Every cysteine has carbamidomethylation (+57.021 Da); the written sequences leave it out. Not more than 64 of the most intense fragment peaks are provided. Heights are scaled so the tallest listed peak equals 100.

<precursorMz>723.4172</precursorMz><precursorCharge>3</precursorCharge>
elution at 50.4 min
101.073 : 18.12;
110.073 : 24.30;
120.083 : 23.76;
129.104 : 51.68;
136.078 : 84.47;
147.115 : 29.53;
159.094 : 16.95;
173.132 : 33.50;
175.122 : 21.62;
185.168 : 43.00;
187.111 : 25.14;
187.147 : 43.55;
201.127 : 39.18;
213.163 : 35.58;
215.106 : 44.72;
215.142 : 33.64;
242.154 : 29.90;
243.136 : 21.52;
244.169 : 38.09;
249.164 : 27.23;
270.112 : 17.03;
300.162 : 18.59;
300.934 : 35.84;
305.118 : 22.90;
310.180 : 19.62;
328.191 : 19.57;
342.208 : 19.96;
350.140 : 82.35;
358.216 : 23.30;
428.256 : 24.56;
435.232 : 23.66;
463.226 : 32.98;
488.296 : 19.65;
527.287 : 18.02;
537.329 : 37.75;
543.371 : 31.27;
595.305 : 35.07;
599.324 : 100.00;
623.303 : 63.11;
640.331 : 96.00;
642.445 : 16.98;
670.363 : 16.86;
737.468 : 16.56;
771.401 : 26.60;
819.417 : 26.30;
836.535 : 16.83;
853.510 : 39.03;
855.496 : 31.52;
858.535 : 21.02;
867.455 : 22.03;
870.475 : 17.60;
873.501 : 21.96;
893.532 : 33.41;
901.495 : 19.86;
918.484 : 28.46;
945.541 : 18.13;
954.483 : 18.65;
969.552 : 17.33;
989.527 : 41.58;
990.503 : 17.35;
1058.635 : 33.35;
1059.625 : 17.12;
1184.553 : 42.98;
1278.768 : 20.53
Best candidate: N(deam)AYIPTTKPIVVVTAPGPGSGK (confidence 90%)
Molecular formula: C99H162N24O30
Theoretical neutral mass: 2167.1889 Da
Share of listed intensity explained: 29%
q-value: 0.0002
Protein: DUF1846 domain-containing protein (BTBSAS_50129, A0A1D2LNM7)
Species: Brochothrix thermosphacta
Annotated peaks:
- 599.324: y7
- 136.078: immonium Y
- 350.140: b3
- 129.104: y1-H2O
- 853.510: y18²⁺
- 463.226: b4
- 147.115: y1
- 187.111: y2-NH3
- 428.256: PTTK internal
- 435.232: a4
- 1278.768: y14
- 300.162: y7²⁺
- 870.475: y10
- 969.552: y11
- 670.363: y8

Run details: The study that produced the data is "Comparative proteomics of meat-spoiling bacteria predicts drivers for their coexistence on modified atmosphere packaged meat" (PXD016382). The sample: material: bacterial cells; medium: meat simulation medium; time: exponential growth phase. Cleaved with trypsin. For these measurements the instrument was Q Exactive HF-X and fragmentation was done by HCD.